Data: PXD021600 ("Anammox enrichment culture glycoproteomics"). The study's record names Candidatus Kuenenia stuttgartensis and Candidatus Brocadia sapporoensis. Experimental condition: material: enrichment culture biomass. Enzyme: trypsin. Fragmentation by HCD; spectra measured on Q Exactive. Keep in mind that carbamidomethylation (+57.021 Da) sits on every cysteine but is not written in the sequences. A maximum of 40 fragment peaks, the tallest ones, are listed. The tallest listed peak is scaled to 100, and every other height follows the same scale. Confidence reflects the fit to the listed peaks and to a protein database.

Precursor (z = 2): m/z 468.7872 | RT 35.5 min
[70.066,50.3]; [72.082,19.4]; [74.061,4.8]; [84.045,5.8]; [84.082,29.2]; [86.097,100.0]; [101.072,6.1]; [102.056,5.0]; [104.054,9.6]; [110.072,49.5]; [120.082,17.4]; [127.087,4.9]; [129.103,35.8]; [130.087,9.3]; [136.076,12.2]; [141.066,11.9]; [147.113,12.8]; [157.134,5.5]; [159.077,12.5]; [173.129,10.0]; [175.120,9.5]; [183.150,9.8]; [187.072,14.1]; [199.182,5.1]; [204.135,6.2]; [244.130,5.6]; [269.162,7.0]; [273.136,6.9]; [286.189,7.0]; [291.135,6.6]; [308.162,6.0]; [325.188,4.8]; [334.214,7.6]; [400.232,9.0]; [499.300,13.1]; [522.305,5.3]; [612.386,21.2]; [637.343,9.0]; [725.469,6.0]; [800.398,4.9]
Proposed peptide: NPILVNPR[Methyl]
P(correct): 65%
What each peak is: immonium P 70.066, immonium V 72.082, immonium L/I 86.097, y2-NH3 269.162, y2 286.189, b3-NH3 308.162, b3 325.188, y3 400.232, y4 499.300, y5 612.386, y6 725.469